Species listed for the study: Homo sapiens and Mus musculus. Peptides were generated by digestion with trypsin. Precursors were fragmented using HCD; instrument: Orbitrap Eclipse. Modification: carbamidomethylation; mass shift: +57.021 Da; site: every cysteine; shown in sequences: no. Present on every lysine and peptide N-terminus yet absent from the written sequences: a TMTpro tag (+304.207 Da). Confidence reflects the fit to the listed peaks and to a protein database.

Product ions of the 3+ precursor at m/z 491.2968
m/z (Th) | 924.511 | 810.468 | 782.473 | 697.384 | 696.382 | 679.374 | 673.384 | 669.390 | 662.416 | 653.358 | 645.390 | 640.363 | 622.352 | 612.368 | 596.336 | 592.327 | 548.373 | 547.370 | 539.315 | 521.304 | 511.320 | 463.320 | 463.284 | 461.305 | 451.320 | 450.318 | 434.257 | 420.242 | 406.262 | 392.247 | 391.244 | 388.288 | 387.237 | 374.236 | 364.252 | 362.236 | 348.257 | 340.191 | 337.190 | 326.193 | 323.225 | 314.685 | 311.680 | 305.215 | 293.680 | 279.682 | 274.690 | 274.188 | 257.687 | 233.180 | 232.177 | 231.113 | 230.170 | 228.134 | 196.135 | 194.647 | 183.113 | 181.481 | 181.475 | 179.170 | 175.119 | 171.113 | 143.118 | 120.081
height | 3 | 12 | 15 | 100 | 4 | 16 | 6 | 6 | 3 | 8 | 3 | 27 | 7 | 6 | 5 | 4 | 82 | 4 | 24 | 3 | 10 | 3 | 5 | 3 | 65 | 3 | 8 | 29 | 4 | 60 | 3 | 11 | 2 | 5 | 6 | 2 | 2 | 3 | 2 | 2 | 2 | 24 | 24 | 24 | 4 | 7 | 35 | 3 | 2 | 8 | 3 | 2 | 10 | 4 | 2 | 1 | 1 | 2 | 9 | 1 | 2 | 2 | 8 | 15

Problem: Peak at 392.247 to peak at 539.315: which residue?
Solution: Delta = 147.068; match: phenylalanine (F) (residue mass 147.068).

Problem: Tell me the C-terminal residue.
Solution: K = lysine.

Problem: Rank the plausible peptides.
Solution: SFTGLNPK (prob. 0.99)

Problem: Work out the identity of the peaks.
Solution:
697.384  b4
548.373  y2
451.320  y1
392.247  b1
274.690  y2^2
640.363  b3
305.215  cleaved tag
539.315  b2
679.374  b4-18
782.473  a5
120.081  immonium F
810.468  b5
511.320  a2
143.118  int GL-28
622.352  b3-18
612.368  a3
669.390  a4
364.252  a1
228.134  int LN
521.304  b2-18
662.416  y3
924.511  b6
645.390  y3-17
171.113  int GL

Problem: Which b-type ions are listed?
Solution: b1, b2, b3, b4, b5 and b6.

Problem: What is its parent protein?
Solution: Aspartate aminotransferase, cytoplasmic (GOT1, P17174, Homo sapiens), residues 362 to 369; number of other genes with the same peptide: 1.

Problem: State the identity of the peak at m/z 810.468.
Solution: m/z 810.468: b5, the first 5 residues (SFTGL), charge 1+.